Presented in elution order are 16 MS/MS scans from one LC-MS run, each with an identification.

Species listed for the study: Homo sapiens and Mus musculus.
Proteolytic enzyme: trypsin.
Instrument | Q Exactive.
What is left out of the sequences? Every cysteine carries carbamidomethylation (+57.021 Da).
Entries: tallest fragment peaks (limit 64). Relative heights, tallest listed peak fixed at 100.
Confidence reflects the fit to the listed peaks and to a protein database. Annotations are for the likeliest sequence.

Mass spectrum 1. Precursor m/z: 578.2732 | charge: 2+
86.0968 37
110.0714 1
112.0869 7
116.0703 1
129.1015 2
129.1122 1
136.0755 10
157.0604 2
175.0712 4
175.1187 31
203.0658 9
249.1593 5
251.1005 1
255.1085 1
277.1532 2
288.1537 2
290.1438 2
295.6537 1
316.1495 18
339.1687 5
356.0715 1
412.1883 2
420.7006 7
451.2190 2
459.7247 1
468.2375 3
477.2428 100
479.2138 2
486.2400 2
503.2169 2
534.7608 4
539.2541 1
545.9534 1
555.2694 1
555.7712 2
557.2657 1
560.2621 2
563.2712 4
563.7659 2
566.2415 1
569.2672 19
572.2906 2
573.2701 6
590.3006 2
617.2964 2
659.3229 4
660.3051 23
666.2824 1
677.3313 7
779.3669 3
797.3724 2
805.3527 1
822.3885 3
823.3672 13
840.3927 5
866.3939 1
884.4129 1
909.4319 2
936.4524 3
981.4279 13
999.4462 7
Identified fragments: 175.12 is y1 | 290.14 is y2 | 590.30 is y5 | 295.65 is y5²⁺ | 677.33 is y6 | 339.17 is y6²⁺ | 840.39 is y7 | 420.70 is y7²⁺ | 477.24 is y8²⁺ | 534.76 is y9²⁺ | 203.07 is b2 | 316.15 is b3 | 479.21 is b4 | 566.24 is b5 | 866.39 is b8 | 981.43 is b9 | 486.24 is y4-NH3 | 572.29 is y5-H2O | 573.27 is y5-NH3 | 659.32 is y6-H2O | 660.31 is y6-NH3 | 822.39 is y7-H2O | 823.37 is y7-NH3 | 412.19 is y7-NH3²⁺ | 936.45 is y8-NH3 | 468.24 is y8-H2O²⁺ | 175.07 is a2 | 288.15 is a3 | 451.22 is a4 | 569.27 is prec-H2O²⁺ | 249.16 is int. LY-CO | 251.10 is int. YS | 277.15 is int. LY | 86.10 is imm. L/I | 112.09 is imm. R-NH3 | 129.11 is imm. R | 136.08 is imm. Y
Proposed sequence: SDLYSSGRDR
Estimated confidence: secure, 99%

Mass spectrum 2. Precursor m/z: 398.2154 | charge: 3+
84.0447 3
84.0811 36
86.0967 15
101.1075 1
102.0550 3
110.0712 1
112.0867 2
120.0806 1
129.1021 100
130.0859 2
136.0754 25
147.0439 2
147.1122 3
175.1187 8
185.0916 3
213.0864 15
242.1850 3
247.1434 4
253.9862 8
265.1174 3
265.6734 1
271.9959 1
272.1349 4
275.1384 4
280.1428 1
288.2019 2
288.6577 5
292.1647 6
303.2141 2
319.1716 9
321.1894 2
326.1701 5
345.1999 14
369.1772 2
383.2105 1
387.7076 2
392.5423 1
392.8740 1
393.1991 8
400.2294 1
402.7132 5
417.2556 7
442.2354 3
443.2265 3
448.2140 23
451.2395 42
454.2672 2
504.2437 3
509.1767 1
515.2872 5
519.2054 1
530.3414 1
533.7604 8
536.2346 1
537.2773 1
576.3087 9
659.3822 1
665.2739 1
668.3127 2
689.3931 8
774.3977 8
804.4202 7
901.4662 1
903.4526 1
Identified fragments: 175.12 is y1 | 319.17 is y3 | 448.21 is y4 | 576.31 is y5 | 288.66 is y5²⁺ | 689.39 is y6 | 345.20 is y6²⁺ | 804.42 is y7 | 402.71 is y7²⁺ | 901.47 is y8 | 451.24 is y8²⁺ | 515.29 is y9²⁺ | 292.16 is b2 | 504.24 is b4 | 280.14 is y5-NH3²⁺ | 442.24 is y8-H2O²⁺ | 275.14 is b2-NH3 | 392.54 is prec-NH3³⁺ | 185.09 is int. PD-CO | 213.09 is int. PD | 242.19 is int. LK | 326.17 is int. PDL | 454.27 is int. KPDL | 84.04 is imm. E-H2O | 84.08 is imm. K-NH3 | 86.10 is imm. L/I | 101.11 is imm. K | 102.06 is imm. E | 112.09 is imm. R-NH3 | 136.08 is imm. Y | 392.87 is prec-NH3³⁺+i
Proposed sequence: YKPDLKEGSR
Estimated confidence: secure, 99%
Likely interfering peptide: KYEDEINKR (3+), giving 303.21 is y2 | 417.26 is y3 | 530.34 is y4 | 536.23 is b4 | 659.38 is y5 | 665.27 is b5 | 903.45 is y7

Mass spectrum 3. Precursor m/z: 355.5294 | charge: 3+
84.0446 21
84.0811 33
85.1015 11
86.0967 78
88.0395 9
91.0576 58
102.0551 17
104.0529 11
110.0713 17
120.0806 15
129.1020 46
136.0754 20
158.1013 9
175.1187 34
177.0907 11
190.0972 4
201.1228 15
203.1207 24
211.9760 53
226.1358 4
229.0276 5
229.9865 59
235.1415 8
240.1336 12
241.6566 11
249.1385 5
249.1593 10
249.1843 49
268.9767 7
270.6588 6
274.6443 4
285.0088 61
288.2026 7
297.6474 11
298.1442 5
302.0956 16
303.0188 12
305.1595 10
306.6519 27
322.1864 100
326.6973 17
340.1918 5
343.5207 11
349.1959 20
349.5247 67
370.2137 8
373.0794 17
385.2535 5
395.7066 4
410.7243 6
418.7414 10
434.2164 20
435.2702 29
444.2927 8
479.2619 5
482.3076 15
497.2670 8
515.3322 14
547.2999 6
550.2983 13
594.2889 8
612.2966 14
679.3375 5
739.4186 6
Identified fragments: 175.12 is y1 | 322.19 is y2 | 435.27 is y3 | 550.30 is y4 | 679.34 is y5 | 305.16 is y2-NH3 | 395.71 is y6-NH3²⁺ | 240.13 is b2-H2O | 497.27 is b4-H2O | 249.14 is b4-H2O²⁺ | 612.30 is b5-H2O | 306.65 is b5-H2O²⁺ | 102.06 is a1 | 349.52 is prec-H2O³⁺ | 84.04 is imm. E-H2O | 84.08 is imm. K-NH3 | 86.10 is imm. L/I | 88.04 is imm. D | 120.08 is imm. F
Proposed sequence: EKKEDIFR
Estimated confidence: secure, 99%

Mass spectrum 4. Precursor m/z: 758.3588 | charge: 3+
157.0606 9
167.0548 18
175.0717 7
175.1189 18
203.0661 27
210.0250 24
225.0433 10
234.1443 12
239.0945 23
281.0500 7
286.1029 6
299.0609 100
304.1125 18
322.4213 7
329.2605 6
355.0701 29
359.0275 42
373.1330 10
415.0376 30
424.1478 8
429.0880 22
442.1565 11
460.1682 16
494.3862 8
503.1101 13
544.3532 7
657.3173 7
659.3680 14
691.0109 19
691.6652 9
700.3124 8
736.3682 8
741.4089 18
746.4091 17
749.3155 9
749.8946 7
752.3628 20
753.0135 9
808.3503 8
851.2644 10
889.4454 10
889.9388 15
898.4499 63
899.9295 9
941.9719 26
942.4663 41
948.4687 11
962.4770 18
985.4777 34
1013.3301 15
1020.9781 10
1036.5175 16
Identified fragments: 234.14 is y2 | 659.37 is y6 | 746.41 is y7 | 962.48 is y9 | 898.45 is y16²⁺ | 941.97 is y17²⁺ | 985.48 is y18²⁺ | 203.07 is b2 | 304.11 is b3 | 889.45 is y16-H2O²⁺ | 889.94 is y16-NH3²⁺ | 286.10 is b3-H2O | 373.13 is b4-H2O | 460.17 is b5-H2O | 175.07 is a2 | 752.36 is prec-H2O³⁺ | 942.47 is y17²⁺+i
Proposed sequence: SDTSSPEVRQSHSESPSLQSK
Estimated confidence: probable, 90%

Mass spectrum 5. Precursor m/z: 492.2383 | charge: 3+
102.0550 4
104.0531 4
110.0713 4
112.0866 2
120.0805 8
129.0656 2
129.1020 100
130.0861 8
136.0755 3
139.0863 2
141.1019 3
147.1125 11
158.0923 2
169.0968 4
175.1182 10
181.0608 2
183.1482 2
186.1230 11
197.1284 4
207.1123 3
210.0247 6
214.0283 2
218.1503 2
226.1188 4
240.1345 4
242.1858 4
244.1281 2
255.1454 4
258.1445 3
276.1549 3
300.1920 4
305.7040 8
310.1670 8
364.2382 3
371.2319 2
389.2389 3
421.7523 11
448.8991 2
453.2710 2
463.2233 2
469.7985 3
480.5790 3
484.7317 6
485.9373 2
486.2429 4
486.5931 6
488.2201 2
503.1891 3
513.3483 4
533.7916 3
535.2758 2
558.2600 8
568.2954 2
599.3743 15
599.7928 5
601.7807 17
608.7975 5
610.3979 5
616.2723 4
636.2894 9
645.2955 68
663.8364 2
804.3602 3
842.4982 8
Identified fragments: 175.12 is y1 | 463.22 is y5 | 310.17 is y6²⁺ | 484.73 is y9²⁺ | 558.26 is y10²⁺ | 601.78 is y11²⁺ | 645.30 is y12²⁺ | 186.12 is b2 | 158.09 is y1-NH3 | 804.36 is y8-NH3 | 636.29 is y12-H2O²⁺ | 169.10 is b2-NH3 | 255.15 is b3-H2O | 486.24 is prec-H2O³⁺ | 112.09 is imm. R-NH3 | 120.08 is imm. F
Proposed sequence: GKSSFFSDRGSGSR
Estimated confidence: secure, 99%

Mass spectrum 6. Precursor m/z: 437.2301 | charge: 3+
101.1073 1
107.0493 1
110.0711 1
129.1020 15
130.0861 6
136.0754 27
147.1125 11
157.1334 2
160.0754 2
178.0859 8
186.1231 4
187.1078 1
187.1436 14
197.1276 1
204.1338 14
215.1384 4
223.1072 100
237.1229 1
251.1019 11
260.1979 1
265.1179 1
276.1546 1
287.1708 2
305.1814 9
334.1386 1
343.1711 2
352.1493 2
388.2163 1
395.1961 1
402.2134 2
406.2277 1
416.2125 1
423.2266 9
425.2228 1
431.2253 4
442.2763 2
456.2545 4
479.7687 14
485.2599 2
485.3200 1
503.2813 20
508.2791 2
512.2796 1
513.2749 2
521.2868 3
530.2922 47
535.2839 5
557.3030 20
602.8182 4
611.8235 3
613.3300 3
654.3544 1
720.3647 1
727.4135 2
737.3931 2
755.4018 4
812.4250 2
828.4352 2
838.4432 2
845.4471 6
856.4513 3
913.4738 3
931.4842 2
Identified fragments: 147.11 is y1 | 204.13 is y2 | 479.77 is y9²⁺ | 530.29 is y10²⁺ | 251.10 is b2 | 352.15 is b3 | 129.10 is y1-H2O | 130.09 is y1-NH3 | 186.12 is y2-H2O | 187.11 is y2-NH3 | 521.29 is y10-H2O²⁺ | 334.14 is b3-H2O | 223.11 is a2 | 431.23 is prec-H2O³⁺ | 101.11 is imm. K | 136.08 is imm. Y
Proposed sequence: YSTVVRDEVGGK
Estimated confidence: probable, 90%

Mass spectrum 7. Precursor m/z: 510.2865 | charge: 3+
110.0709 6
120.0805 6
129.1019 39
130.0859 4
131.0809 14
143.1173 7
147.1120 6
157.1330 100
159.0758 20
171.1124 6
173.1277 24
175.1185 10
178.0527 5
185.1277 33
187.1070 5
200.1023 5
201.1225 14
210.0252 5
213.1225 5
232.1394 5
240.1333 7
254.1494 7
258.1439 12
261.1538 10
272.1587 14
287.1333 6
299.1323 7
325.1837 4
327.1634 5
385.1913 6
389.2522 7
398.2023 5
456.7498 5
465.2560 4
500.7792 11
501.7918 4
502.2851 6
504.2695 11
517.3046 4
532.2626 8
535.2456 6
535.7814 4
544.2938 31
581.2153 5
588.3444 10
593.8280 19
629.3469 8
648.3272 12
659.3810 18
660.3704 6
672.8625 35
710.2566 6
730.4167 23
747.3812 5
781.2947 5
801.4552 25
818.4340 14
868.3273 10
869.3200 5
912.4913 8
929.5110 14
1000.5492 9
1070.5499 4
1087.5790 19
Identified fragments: 147.11 is y1 | 261.15 is y2 | 131.08 is y2²⁺ | 389.25 is y3 | 517.30 is y4 | 588.34 is y5 | 659.38 is y6 | 730.42 is y7 | 801.46 is y8 | 929.51 is y9 | 465.26 is y9²⁺ | 1000.55 is y10 | 500.78 is y10²⁺ | 1087.58 is y11 | 544.29 is y11²⁺ | 593.83 is y12²⁺ | 629.35 is y13²⁺ | 672.86 is y14²⁺ | 185.13 is b2 | 272.16 is b3 | 129.10 is y1-H2O | 130.09 is y1-NH3 | 912.49 is y9-NH3 | 456.75 is y9-NH3²⁺ | 1070.55 is y11-NH3 | 535.78 is y11-NH3²⁺ | 254.15 is b3-H2O | 325.18 is b4-H2O | 157.13 is a2 | 143.12 is int. AV-CO | 159.08 is int. SA | 171.11 is int. AV | 173.13 is int. LS-CO | 187.11 is int. VS | 200.10 is int. AQ | 201.12 is int. LS | 240.13 is int. SAV-H2O | 258.14 is int. SAV | 287.13 is int. SAQ
Proposed sequence: ALSAVSAQAAAAQKNK
Estimated confidence: secure, 99%

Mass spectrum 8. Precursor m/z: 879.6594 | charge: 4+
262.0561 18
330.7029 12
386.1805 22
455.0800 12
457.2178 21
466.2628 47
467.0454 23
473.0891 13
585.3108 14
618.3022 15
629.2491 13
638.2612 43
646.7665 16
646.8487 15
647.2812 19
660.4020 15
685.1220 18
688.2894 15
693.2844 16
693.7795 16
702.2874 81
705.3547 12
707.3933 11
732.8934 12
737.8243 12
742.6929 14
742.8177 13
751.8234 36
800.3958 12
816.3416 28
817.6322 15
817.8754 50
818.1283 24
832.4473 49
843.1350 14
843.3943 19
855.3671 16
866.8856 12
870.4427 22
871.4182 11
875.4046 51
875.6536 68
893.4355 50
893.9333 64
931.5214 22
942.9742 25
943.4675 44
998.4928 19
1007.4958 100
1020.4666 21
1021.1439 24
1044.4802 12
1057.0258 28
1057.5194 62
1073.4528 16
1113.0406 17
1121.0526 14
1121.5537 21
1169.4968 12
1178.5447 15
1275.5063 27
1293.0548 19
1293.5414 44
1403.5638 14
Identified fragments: 660.40 is y6 | 330.70 is y6²⁺ | 832.45 is y8 | 931.52 is y9 | 466.26 is y9²⁺ | 893.44 is y16²⁺ | 942.97 is y17²⁺ | 1007.50 is y18²⁺ | 1057.03 is y19²⁺ | 1121.05 is y20²⁺ | 1020.47 is y27³⁺ | 817.63 is y29⁴⁺ | 386.18 is b3 | 457.22 is b4 | 585.31 is b5 | 843.39 is b7 | 1073.45 is b9 | 1275.51 is b11 | 638.26 is b11²⁺ | 1403.56 is b12 | 702.29 is b12²⁺ | 751.82 is b13²⁺ | 816.34 is b14²⁺ | 1293.05 is b22²⁺ | 998.49 is y18-H2O²⁺ | 629.25 is b11-H2O²⁺ | 693.28 is b12-H2O²⁺ | 693.78 is b12-NH3²⁺ | 742.82 is b13-H2O²⁺ | 1169.50 is b20-H2O²⁺ | 875.40 is prec-NH3⁴⁺ | 875.65 is prec-NH3⁴⁺+i | 893.93 is y16²⁺+i | 943.47 is y17²⁺+i | 1057.52 is y19²⁺+i | 1121.55 is y20²⁺+i
Proposed sequence: FTHAKEEDDSDQVEVPRDQENDVGDKQSAVK
Estimated confidence: probable, 90%

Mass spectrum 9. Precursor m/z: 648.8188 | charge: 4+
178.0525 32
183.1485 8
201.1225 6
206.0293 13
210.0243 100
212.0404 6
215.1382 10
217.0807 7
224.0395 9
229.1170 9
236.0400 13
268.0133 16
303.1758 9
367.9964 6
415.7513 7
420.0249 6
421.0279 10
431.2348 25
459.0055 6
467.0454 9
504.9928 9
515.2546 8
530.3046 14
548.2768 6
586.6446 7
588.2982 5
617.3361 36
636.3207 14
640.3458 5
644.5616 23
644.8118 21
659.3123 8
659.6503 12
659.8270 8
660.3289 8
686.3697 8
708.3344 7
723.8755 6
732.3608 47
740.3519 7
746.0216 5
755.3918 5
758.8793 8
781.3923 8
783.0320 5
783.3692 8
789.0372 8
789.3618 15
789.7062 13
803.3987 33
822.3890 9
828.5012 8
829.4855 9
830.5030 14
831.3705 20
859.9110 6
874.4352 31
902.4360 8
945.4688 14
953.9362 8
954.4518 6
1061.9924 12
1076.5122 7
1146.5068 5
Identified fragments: 303.18 is y2 | 431.23 is y3 | 530.30 is y4 | 617.34 is y5 | 732.36 is y6 | 803.40 is y7 | 874.44 is y8 | 945.47 is y9 | 1076.51 is y10 | 659.83 is y13²⁺ | 723.88 is y14²⁺ | 781.39 is y15²⁺ | 953.94 is y18²⁺ | 1061.99 is y20²⁺ | 708.33 is y20³⁺ | 746.02 is y21³⁺ | 789.04 is y22³⁺ | 686.37 is b6 | 902.44 is b8 | 1146.51 is b10 | 758.88 is b14²⁺ | 859.91 is b16²⁺ | 659.31 is b19³⁺ | 755.39 is b7-H2O | 644.56 is prec-NH3⁴⁺ | 201.12 is int. LS | 217.08 is int. SE | 229.12 is int. VE | 644.81 is prec-NH3⁴⁺+i | 659.65 is b19³⁺+i | 660.33 is y13²⁺+i
Proposed sequence: KVELSESEEDKGGKMAAADSVQQR
Estimated confidence: secure, 99%

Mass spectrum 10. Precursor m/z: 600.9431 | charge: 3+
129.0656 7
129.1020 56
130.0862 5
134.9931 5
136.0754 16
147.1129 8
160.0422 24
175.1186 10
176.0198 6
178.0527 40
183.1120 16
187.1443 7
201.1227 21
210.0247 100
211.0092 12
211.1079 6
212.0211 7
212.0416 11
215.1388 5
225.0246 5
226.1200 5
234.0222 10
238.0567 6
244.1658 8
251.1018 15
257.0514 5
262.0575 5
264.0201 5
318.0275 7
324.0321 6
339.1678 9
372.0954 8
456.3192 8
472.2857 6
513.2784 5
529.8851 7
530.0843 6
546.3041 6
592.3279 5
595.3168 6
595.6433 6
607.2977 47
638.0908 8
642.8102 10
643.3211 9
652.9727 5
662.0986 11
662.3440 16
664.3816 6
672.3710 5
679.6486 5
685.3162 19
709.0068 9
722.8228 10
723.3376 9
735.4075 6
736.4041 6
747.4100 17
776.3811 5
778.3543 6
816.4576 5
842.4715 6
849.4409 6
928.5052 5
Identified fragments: 175.12 is y1 | 607.30 is y5 | 735.41 is y6 | 849.44 is y7 | 642.81 is y11²⁺ | 722.82 is y12²⁺ | 778.35 is y13-NH3²⁺ | 211.11 is b2-H2O | 339.17 is b3-H2O | 201.12 is a2 | 136.08 is imm. Y
Proposed sequence: EVQCASYNNKPFMGR
Estimated confidence: probable, 90%

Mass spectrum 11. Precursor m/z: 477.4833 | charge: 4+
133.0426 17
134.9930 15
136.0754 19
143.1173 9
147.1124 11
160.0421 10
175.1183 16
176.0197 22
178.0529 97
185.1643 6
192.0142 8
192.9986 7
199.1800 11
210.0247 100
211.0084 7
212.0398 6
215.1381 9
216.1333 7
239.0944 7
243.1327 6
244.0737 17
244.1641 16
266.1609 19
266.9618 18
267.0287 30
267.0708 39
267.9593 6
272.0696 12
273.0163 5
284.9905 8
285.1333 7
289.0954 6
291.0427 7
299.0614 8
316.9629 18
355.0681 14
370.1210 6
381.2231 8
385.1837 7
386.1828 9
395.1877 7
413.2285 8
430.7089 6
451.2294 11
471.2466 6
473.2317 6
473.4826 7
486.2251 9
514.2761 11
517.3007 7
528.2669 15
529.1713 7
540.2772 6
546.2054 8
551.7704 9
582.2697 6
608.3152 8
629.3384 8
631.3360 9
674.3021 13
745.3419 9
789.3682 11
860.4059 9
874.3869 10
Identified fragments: 244.16 is y2 | 381.22 is y3 | 629.34 is y5 | 789.37 is y6 | 395.19 is y6²⁺ | 860.41 is y7 | 430.71 is y7²⁺ | 551.77 is y9²⁺ | 608.32 is y10²⁺ | 540.28 is y14³⁺ | 289.10 is b2 | 386.18 is y6-H2O²⁺ | 486.23 is y8-H2O²⁺ | 272.07 is b2-NH3 | 451.23 is b8-NH3²⁺ | 133.04 is imm. C(cam)
Proposed sequence: QCSTSKLLEACTFHKP
Estimated confidence: secure, 99%

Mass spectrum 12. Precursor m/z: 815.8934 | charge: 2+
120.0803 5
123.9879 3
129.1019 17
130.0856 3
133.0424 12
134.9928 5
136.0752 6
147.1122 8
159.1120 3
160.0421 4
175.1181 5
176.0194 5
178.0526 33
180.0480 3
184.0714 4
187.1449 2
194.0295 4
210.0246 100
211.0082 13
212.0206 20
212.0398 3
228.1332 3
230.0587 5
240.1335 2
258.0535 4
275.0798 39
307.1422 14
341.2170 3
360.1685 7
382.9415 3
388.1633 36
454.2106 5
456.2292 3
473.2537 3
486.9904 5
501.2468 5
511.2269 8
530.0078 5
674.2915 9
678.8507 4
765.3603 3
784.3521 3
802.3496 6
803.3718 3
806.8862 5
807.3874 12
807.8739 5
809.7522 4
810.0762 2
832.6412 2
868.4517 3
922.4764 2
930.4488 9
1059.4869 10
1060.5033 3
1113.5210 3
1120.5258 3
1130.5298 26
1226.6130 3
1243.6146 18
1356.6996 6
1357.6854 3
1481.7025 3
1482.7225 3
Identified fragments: 147.11 is y1 | 307.14 is y2 | 454.21 is y3 | 511.23 is y4 | 674.29 is y5 | 802.35 is y6 | 930.45 is y7 | 1059.49 is y8 | 1130.53 is y9 | 1243.61 is y10 | 1356.70 is y11 | 678.85 is y11²⁺ | 275.08 is b2 | 388.16 is b3 | 501.25 is b4 | 129.10 is y1-H2O | 130.09 is y1-NH3 | 258.05 is b2-NH3 | 133.04 is a1 | 360.17 is a3 | 473.25 is a4 | 806.89 is prec-H2O²⁺ | 228.13 is int. NL | 341.22 is int. NLL | 120.08 is imm. F | 136.08 is imm. Y
Proposed sequence: CNLLAEKQYGFCK
Estimated confidence: secure, 99%

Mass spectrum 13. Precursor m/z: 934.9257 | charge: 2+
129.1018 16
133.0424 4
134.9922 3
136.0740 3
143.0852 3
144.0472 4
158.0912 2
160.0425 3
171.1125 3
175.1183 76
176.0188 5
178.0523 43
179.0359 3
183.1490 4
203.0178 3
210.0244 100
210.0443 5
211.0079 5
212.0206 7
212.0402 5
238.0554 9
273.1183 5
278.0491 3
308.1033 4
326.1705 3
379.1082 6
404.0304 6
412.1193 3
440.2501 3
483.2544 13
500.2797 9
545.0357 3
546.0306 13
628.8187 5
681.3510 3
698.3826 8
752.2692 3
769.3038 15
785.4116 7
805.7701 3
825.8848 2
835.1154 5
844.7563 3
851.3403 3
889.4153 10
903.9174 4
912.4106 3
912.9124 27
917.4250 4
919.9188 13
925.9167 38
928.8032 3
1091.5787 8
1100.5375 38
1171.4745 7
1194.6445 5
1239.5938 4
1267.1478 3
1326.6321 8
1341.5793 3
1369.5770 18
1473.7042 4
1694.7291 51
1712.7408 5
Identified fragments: 175.12 is y1 | 500.28 is y4 | 698.38 is y6 | 785.41 is y7 | 1100.54 is y10 | 628.82 is y11²⁺ | 825.88 is y14²⁺ | 379.11 is b3 | 769.30 is b6 | 1171.47 is b10 | 1369.58 is b12 | 1694.73 is b15 | 158.09 is y1-NH3 | 273.12 is y2-NH3 | 483.25 is y4-NH3 | 681.35 is y6-NH3 | 1239.59 is y11-NH3 | 1326.63 is y12-NH3 | 1473.70 is y13-NH3 | 925.92 is prec-H2O²⁺ | 308.10 is int. CF | 326.17 is int. PLD | 133.04 is imm. C(cam)
Proposed sequence: MSCFSRPSMSPTPLDR
Estimated confidence: secure, 99%

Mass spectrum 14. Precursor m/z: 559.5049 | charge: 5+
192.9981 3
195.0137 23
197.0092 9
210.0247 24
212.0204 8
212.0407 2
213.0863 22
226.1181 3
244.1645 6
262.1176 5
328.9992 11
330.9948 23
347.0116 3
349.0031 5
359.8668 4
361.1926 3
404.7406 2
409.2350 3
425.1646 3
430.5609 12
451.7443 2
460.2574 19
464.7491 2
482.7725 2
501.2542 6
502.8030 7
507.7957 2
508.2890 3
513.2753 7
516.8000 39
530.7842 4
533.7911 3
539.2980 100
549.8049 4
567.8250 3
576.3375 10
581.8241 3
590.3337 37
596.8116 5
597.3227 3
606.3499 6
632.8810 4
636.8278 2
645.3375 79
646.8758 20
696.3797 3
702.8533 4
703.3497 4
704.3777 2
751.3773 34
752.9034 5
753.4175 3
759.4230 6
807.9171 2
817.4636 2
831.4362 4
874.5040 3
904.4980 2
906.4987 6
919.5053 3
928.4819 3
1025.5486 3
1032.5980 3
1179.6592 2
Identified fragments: 696.38 is y8 | 539.30 is y11²⁺ | 359.87 is y11³⁺ | 596.81 is y12²⁺ | 645.34 is y13²⁺ | 430.56 is y13³⁺ | 702.85 is y14²⁺ | 751.38 is y15²⁺ | 501.25 is y15³⁺ | 807.92 is y16²⁺ | 919.51 is b9 | 460.26 is b9²⁺ | 1032.60 is b10 | 516.80 is b10²⁺ | 1179.66 is b11 | 590.33 is b11²⁺ | 646.88 is b12²⁺ | 530.78 is y11-NH3²⁺ | 636.83 is y13-NH3²⁺ | 451.74 is b9-NH3²⁺ | 507.80 is b10-H2O²⁺ | 508.29 is b10-NH3²⁺ | 581.82 is b11-NH3²⁺ | 213.09 is int. PD | 226.12 is int. PQ | 425.16 is int. PDPD | 703.35 is y14²⁺+i
Proposed sequence: KSPRPAGPQLFLPDPDPQRGGPGPGVR
Estimated confidence: probable, 90%

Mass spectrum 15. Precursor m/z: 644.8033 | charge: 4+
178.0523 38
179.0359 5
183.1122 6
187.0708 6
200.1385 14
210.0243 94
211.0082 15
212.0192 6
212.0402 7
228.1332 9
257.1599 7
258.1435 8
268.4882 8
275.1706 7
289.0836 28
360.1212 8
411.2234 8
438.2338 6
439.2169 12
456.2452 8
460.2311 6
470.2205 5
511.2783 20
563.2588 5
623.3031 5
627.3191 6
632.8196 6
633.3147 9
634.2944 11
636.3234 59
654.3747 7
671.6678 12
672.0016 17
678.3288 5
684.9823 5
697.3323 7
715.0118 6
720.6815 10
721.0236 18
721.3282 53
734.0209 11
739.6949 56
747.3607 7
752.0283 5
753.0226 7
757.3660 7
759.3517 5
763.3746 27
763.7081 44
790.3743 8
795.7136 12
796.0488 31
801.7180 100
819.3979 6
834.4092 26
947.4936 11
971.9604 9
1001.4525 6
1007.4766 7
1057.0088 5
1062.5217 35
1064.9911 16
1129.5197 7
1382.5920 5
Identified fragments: 275.17 is y2 | 511.28 is y8²⁺ | 632.82 is y10²⁺ | 671.67 is y17³⁺ | 720.68 is y18³⁺ | 739.69 is y19³⁺ | 763.37 is y20³⁺ | 801.72 is y21³⁺ | 289.08 is b2 | 360.12 is b3 | 257.16 is y2-H2O | 258.14 is y2-NH3 | 672.00 is y17³⁺+i | 763.71 is y20³⁺+i
Proposed sequence: [+42.0106]-MDAGFFRGTSAEQDNRFSNKQK
Estimated confidence: probable, 90%

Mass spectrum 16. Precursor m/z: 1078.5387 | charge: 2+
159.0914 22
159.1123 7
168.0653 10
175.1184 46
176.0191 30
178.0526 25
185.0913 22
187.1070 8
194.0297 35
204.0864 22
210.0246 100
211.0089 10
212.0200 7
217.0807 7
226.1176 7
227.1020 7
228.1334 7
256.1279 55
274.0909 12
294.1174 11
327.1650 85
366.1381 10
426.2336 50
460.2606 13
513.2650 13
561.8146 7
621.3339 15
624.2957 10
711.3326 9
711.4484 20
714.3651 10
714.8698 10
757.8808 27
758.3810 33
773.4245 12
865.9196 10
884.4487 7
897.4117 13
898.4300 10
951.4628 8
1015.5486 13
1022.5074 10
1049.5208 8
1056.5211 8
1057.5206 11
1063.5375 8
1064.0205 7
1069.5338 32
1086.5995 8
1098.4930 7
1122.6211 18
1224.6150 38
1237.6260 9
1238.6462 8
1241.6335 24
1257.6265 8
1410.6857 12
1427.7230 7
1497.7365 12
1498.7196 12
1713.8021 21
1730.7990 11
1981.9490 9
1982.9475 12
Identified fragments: 175.12 is y1 | 460.26 is y3 | 773.42 is y6 | 1015.55 is y8 | 1241.63 is y10 | 1427.72 is y11 | 714.37 is y11²⁺ | 757.88 is y12²⁺ | 865.92 is y14²⁺ | 185.09 is b2 | 256.13 is b3 | 327.17 is b4 | 426.23 is b5 | 513.27 is b6 | 1981.95 is b18 | 884.45 is y7-H2O | 1224.62 is y10-NH3 | 1410.69 is y11-NH3 | 1497.74 is y12-NH3 | 1713.80 is y14-NH3 | 624.30 is b7-H2O | 711.33 is b8-H2O | 897.41 is b9-H2O | 228.13 is a3 | 1069.53 is prec-H2O²⁺ | 159.11 is int. VS-CO | 187.11 is int. VS | 217.08 is int. SE | 227.10 is int. PE | 159.09 is imm. W | 714.87 is y11²⁺+i | 758.38 is y12²⁺+i | 1982.95 is b18+i
Proposed sequence: [+42.0106]-AAAAVSESWPELELAERER
Estimated confidence: secure, 99%